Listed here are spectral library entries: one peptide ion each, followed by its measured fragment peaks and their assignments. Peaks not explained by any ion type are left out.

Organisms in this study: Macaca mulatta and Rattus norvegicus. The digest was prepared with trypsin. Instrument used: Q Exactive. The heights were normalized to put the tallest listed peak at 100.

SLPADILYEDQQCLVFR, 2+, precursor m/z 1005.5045
- 141.101[7] PA-CO internal
- 169.096[11] PA internal
- 173.128[12] a2
- 175.118[11] y1
- 183.148[2] LP-CO internal
- 201.122[6] b2
- 211.143[1] LP internal
- 227.174[1] IL internal
- 229.117[4] DI internal
- 280.164[1] b3-H2O
- 284.122[91] PAD internal
- 298.174[2] b3
- 300.153[2] ADI internal
- 305.159[1] y2-NH3
- 322.186[14] y2
- 342.201[4] DIL internal
- 351.200[3] b4-H2O
- 369.211[36] b4
- 397.206[43] LPAD internal
- 421.254[9] y3
- 466.227[18] b5-H2O
- 484.237[4] b5
- 510.289[18] PADIL internal
- 534.336[4] y4
- 560.268[1] y9-H2O++
- 569.323[3] a6
- 579.310[13] b6-H2O
- 597.318[7] b6
- 637.347[8] y5
- 692.392[4] b7-H2O
- 765.404[7] y6
- 876.436[6] y7-NH3
- 893.460[29] y7
- 905.438[3] y15++
- 905.942[4] y15++ iso1
- 1008.485[34] y8
- 1119.517[5] y9-H2O
- 1120.507[4] y9-NH3
- 1137.528[51] y9
- 1283.572[4] y10-NH3
- 1300.592[100] y10
- 1396.649[2] y11-NH3
- 1413.674[70] y11
- 1526.754[15] y12
- 1641.784[15] y13
- 1712.815[7] y14
- 1809.869[7] y15
ID confidence: 99%

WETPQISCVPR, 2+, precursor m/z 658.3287
- 101.071[19] Imm-Q
- 102.055[4] Imm-E
- 159.090[29] Imm-W
- 175.118[6] y1
- 201.123[6] IS internal
- 226.117[20] PQ internal
- 242.148[4] QI internal
- 272.169[13] y2
- 288.131[17] a2
- 316.128[46] b2
- 371.236[4] y3
- 417.174[7] b3
- 450.237[29] y8++
- 491.754[4] y9-H2O++
- 561.279[36] y5
- 674.359[40] y6
- 785.387[5] y7-NH3
- 802.416[17] y7
- 899.472[100] y8
- 1000.519[45] y9
- 1129.562[5] y10
ID confidence: 99%

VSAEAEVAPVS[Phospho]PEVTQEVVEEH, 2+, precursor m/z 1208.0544
- 169.097[9] b2-H2O
- 201.086[20] AE internal
- 240.133[12] b3-H2O
- 270.107[8] SAE-H2O internal
- 272.123[12] AEA internal
- 288.118[11] SAE internal
- 300.153[19] AEV internal
- 330.129[9] EAE internal
- 341.145[9] TQE-H2O internal
- 359.155[21] TQE internal
- 369.176[10] b4-H2O
- 371.191[11] AEVA internal
- 387.188[15] b4
- 414.157[12] y3
- 440.213[12] b5-H2O
- 458.224[19] b5
- 513.231[11] y4
- 569.255[35] b6-H2O
- 587.266[51] b6
- 612.298[10] y5
- 668.322[11] b7-H2O
- 686.335[24] b7
- 739.358[9] b8-H2O
- 741.338[8] y6
- 757.370[20] b8
- 829.870[8] y14++
- 852.384[8] y7-NH3
- 865.386[9] y15++
- 869.401[9] y7
- 970.444[33] y8
- 1069.510[11] y9
- 1295.609[51] y11
- 1364.631[27] y12-H3PO4
- 1462.607[9] y12
- 1560.748[100] y14-H3PO4
- 1631.794[43] y15-H3PO4
- 1658.729[52] y14
- 1729.778[16] y15
ID confidence: 99%

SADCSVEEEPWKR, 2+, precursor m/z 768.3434
- 131.081[35] a2
- 159.076[31] b2
- 159.112[6] SV-CO internal
- 175.119[40] y1
- 187.070[5] AD internal
- 187.107[2] SV internal
- 191.048[5] CS internal
- 219.042[22] DC internal
- 229.118[2] VE internal
- 256.092[2] b3-H2O
- 259.092[5] EE internal
- 274.103[38] b3
- 284.139[6] PW internal
- 288.065[8] DCS-H2O internal
- 290.080[5] ADC internal
- 303.213[6] y2
- 306.075[9] DCS internal
- 349.116[6] a4
- 359.100[5] b4-H2O
- 377.110[12] b4
- 412.235[9] PWK internal
- 446.133[19] b5-H2O
- 464.143[11] b5
- 536.772[6] y8++
- 545.202[9] b6-H2O
- 569.316[7] y4-NH3
- 580.285[5] y9++
- 586.344[78] y4
- 631.791[7] y10++
- 689.309[12] y11++
- 697.372[3] y5-H2O
- 715.387[36] y5
- 724.826[3] y12++
- 826.413[3] y6-H2O
- 844.427[47] y6
- 955.464[14] y7-H2O
- 956.451[9] y7-NH3
- 973.470[100] y7
- 1072.539[40] y8
- 1141.562[2] y9-H2O
- 1159.570[34] y9
- 1262.576[22] y10
- 1377.607[20] y11
ID confidence: 99%